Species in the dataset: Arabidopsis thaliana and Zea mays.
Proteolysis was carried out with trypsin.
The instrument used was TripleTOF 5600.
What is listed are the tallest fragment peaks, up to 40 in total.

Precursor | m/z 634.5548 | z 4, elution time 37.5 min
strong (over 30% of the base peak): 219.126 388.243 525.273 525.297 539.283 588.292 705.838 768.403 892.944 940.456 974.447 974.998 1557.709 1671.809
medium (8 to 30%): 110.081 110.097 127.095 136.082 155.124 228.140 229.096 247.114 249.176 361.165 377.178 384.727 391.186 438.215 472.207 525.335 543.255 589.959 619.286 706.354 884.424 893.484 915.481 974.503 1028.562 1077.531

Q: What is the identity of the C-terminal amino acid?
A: Arginine, i.e. R.

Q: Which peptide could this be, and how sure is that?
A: M[+15.9949]VNNIYLNFDAFHGDKDHGGVR 99%

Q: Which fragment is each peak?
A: 219.126 [a2], 228.140 [int NI], 229.096 [b2-18], 247.114 [b2], 361.165 [b3], 384.727 [y7^2], 388.243 [y4], 438.215 [int HGDK], 525.297 [y5], 539.283 [y10^2], 588.292 [b5], 705.838 [y13^2], 768.403 [y7], 884.424 [b15^2], 892.944 [y16^2], 940.456 [y9], 974.447 [y17^2], 1077.531 [y10], 1557.709 [y14], 1671.809 [y15]

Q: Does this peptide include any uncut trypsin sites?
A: The chain stayed uncut after K16, which makes 1.